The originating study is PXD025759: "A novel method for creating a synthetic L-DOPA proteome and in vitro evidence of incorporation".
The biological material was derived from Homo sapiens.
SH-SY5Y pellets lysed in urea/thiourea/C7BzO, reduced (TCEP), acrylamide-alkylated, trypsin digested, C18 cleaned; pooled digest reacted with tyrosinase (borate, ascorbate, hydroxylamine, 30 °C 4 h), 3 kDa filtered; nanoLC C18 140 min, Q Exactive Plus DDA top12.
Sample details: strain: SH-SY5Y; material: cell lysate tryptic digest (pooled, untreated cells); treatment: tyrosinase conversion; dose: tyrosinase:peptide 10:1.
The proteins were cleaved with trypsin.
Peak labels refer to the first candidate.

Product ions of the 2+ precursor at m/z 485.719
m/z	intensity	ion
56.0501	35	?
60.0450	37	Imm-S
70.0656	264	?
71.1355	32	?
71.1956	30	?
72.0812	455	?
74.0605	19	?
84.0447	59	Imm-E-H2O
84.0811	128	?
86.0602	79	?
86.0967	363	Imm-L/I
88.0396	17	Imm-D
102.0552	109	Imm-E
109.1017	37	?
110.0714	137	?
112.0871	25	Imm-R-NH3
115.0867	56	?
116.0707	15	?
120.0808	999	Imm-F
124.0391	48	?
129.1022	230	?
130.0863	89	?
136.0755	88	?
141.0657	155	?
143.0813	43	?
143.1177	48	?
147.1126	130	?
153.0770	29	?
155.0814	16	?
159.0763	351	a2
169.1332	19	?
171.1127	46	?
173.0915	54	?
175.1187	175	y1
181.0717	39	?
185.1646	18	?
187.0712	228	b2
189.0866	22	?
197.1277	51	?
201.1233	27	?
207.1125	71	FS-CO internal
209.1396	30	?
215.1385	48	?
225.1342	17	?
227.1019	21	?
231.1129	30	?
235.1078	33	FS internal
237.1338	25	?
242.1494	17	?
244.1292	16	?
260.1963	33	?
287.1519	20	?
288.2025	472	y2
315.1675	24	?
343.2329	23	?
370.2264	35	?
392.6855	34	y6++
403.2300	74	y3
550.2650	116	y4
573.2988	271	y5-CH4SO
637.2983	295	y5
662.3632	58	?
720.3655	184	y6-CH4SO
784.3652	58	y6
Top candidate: GEFSM[Oxidation]DLR
Certainty: 99%
Modified residues: oxidation on M5 | Monoisotopic mass: 969.4226 Da | Cleavages seen: 6 of 7 | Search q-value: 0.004 | Taxon: Homo sapiens | Neutral mass: 969.423 Da